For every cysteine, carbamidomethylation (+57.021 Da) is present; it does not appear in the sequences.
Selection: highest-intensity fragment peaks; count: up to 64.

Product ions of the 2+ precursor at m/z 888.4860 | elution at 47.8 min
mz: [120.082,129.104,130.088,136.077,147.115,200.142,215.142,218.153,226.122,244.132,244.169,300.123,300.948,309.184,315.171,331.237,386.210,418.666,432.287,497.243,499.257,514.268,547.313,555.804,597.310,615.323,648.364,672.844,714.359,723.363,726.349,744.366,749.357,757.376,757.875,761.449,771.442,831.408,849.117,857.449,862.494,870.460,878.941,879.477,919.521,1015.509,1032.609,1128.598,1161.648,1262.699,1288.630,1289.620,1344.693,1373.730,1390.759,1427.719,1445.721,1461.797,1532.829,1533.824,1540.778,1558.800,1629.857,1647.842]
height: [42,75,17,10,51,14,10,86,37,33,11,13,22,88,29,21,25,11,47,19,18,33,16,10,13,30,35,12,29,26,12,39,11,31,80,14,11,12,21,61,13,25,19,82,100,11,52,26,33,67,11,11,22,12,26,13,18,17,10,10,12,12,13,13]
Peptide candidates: {"KDAAQTEIGTITDTIAK": "99%"}
Molecular formula: C75H130N20O29
Monoisotopic mass: 1774.9313 Da
Precursor mass error: +14.7 ppm
Bonds covered: 16 of 16
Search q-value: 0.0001
Source protein: NlpC/P60 family protein (RAK27_08895, A0AAW9JQM7)
Taxon: Carnobacterium maltaromaticum
Ions assigned:
| m/z | ion |
|---|---|
| 129.104 | y1-H2O |
| 130.088 | y1-NH3 |
| 147.115 | y1 |
| 200.142 | y2-H2O |
| 215.142 | internal TI |
| 218.153 | y2 |
| 226.122 | b2-H2O |
| 244.132 | b2 |
| 315.171 | b3 |
| 331.237 | y3 |
| 386.210 | b4 |
| 432.287 | y4 |
| 497.243 | b5-NH3 |
| 499.257 | b10-H2O(2+) |
| 514.268 | b5 |
| 547.313 | y5 |
| 555.804 | b11-H2O(2+) |
| 597.310 | b6-H2O |
| 615.323 | b12(2+) |
| 648.364 | y6 |
| 672.844 | b13(2+) |
| 714.359 | b14-H2O(2+) |
| 723.363 | b14(2+) |
| 726.349 | b7-H2O |
| 744.366 | b7 |
| 761.449 | y7 |
| 857.449 | b8 |
| 862.494 | y8 |
| 879.477 | p-H2O(2+) |
| 919.521 | y9 |
| 1015.509 | b10 |
| 1032.609 | y10 |
| 1128.598 | b11 |
| 1161.648 | y11 |
| 1262.699 | y12 |
| 1344.693 | b13 |
| 1373.730 | y13-NH3 |
| 1390.759 | y13 |
| 1427.719 | b14-H2O |
| 1445.721 | b14 |
| 1461.797 | y14 |
| 1532.829 | y15 |
| 1533.824 | y15+i |
| 1540.778 | b15-H2O |
| 1558.800 | b15 |
| 1629.857 | b16 |
| 1647.842 | y16 |

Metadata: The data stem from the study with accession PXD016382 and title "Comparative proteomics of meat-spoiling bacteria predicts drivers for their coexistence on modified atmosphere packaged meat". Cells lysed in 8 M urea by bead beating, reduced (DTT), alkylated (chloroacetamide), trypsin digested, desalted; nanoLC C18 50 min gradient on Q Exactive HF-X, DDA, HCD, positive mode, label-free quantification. The digest was prepared with trypsin. Peptides were fragmented with HCD and the spectra were recorded on Q Exactive HF-X.